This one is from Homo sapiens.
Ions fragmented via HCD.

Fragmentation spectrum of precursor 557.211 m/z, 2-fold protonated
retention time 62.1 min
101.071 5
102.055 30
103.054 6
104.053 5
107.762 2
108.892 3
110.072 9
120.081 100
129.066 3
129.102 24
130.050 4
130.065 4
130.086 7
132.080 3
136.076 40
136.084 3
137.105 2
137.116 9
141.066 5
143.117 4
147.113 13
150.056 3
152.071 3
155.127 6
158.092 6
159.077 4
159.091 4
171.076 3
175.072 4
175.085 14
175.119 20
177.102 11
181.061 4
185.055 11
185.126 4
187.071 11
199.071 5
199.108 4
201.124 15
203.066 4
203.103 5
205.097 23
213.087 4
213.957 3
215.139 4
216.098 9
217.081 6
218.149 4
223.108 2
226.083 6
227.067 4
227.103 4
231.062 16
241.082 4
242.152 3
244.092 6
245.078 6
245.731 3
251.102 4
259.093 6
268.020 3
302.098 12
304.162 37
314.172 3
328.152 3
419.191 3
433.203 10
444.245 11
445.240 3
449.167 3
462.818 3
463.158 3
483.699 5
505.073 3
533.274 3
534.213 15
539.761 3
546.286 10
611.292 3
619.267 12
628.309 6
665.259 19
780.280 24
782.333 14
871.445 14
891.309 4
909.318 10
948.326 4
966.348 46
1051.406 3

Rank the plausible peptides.
FGEDMDDER, near certain

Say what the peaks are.
y1 at 175.119 | y2 at 304.162 | y3 at 419.191 | y4 at 534.213 | y5 at 665.259 | y6 at 780.280 | y7 at 909.318 | y8 at 966.348 | b2 at 205.097 | b4 at 449.167 | y1-NH3 at 158.092 | y7-H2O at 891.309 | y8-H2O at 948.326 | a2 at 177.102 | internal GED at 302.098 | immonium E at 102.055 | immonium M at 104.053 | immonium F at 120.081

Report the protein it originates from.
Polyadenylate-binding protein 1 (PABPC1, P11940), residues 198 to 206; it is shared, with other genes numbering 1.